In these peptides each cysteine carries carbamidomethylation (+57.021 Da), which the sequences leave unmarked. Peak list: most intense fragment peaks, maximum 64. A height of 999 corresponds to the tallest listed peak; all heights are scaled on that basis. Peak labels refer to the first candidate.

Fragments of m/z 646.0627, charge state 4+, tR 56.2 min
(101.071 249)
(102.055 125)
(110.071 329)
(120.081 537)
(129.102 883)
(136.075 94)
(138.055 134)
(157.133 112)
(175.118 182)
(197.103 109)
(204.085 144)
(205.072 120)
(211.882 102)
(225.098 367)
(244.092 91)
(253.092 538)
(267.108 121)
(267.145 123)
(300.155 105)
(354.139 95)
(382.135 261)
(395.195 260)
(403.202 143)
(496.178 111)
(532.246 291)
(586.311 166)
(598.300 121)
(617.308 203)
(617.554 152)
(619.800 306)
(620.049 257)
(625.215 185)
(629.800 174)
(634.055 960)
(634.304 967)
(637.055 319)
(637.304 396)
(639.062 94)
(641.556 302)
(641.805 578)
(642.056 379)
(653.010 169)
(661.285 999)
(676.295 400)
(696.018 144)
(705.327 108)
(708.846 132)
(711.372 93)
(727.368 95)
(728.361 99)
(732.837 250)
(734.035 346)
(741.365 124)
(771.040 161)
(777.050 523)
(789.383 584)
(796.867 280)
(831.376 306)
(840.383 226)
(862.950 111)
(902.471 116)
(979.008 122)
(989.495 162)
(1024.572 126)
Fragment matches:
y1 +R	175.118
y3 +NN	403.202
y4 +E	532.246
y5 +E	661.285
y6 +K	789.383
y6^2+	395.195
y7 +L	902.471
y8 +S	989.495
y15^3+	586.311
y17^2+ +AE	979.008
y17^3+	653.010
y18^3+ +E	696.018
y19^3+ +N	734.035
y20^3+ +E	777.050
y21^4+ +H	617.308
b2 +(+27.99)-SH	253.092
b3 +E	382.135
b4 +N	496.178
b5 +E	625.215
b12^2+	676.295
b13^2+ +I	732.837
b14^2+ +Q	796.867
b15^2+ +S	840.383
b15-18^2+	831.376
a2	225.098
a3	354.139
precursor-18^4+	641.556
precursor-17^4+	641.805
internal EN	244.092
internal HE	267.108
internal GEI	300.155
immonium Q	101.071
immonium E	102.055
immonium H	110.071
y21^4+ isotope	617.554
precursor-17^4+ isotope	642.056
Best hit: (+27.99)-SHENEAEALRGEIQSLKEENNR, uncertain or S(+27.99)HENEAEALRGEIQSLKEENNR, outside chance

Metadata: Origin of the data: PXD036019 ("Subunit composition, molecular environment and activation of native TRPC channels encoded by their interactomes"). The study's record names Mus musculus and Rattus norvegicus. Experimental condition: material: brain plasma membrane-enriched fraction; genotype: TRPC1 knockout; treatment: affinity purification with anti-TRPC1 antibodies (1A+1B); extract: solubilised in ComplexioLyte CL-91. Digestion: trypsin.